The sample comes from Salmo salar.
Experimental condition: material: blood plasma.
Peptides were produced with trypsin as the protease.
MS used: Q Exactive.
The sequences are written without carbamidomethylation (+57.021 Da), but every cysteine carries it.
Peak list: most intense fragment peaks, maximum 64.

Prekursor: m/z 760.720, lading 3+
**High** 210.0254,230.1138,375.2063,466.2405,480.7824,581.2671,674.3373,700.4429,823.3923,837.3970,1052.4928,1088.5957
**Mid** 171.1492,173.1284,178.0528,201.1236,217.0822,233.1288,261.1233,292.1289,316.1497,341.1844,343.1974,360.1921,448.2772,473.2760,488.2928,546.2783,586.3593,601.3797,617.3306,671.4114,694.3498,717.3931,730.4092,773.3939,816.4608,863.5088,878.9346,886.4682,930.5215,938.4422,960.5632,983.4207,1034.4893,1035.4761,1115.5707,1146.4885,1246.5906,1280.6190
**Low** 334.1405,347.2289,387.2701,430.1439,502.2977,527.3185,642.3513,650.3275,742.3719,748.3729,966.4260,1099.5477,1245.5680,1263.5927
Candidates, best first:
1. TQIMKEGLVDINTYQNWAR 0.99
Modified residues: none
Matched intensity: 23%
Backbone bonds with an ion: 8 of 18
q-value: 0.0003
Order taken from the database: T1-Q2, M4-D10, N16-R19
Identified fragments: b2 = 230.11, b3 = 343.20, y4 = 546.28, y5 = 674.34, y6 = 837.40, y7 = 938.44, y8-H2O = 1034.49, y8-NH3 = 1035.48, y8 = 1052.49, b10 = 1115.57